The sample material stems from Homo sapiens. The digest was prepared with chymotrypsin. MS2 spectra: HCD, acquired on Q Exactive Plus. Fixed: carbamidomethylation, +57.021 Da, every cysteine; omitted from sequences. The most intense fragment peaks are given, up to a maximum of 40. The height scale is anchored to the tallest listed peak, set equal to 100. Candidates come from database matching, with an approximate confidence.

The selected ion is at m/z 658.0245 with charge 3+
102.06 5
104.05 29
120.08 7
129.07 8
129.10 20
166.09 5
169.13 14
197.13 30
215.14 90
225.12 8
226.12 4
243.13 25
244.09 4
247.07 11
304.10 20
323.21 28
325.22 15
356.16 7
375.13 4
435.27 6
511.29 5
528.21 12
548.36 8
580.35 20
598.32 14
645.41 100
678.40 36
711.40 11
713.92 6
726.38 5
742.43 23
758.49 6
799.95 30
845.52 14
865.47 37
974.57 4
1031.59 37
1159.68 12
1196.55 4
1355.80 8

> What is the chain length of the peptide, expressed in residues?
Length: 18 residues.

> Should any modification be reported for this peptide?
None.

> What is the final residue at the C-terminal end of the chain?
Phenylalanine (F)

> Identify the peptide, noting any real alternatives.
EIMDGAPVKGESIPIRLF
Confidence: 0.99

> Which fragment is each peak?
a1	102.06
imm(M)	104.05
imm(F)	120.08
int(GA)	129.07
y1	166.09
int(PV-CO)	169.13
int(PV)	197.13
a2	215.14
b2-H2O	225.12
int(GAP)	226.12
b2	243.13
int(DGA)	244.09
int(MD)	247.07
int(MDG)	304.10
y5++	323.21
int(PVK)	325.22
b3-H2O	356.16
int(MDGA)	375.13
y3	435.27
int(PVKGE)	511.29
b5-H2O	528.21
y4	548.36
y10++	580.35
int(PVKGES)	598.32
y5	645.41
y12++	678.40
y13++	713.92
y14++	742.43
y6	758.49
y15++	799.95
y7	845.52
y16++	865.47
y8	974.57
y9	1031.59
y10	1159.68
b12-H2O	1196.55
y12	1355.80

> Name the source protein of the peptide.
Vacuolar protein sorting-associated protein 26A (VPS26A, O75436), residues 234 to 251.

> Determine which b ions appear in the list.
b2.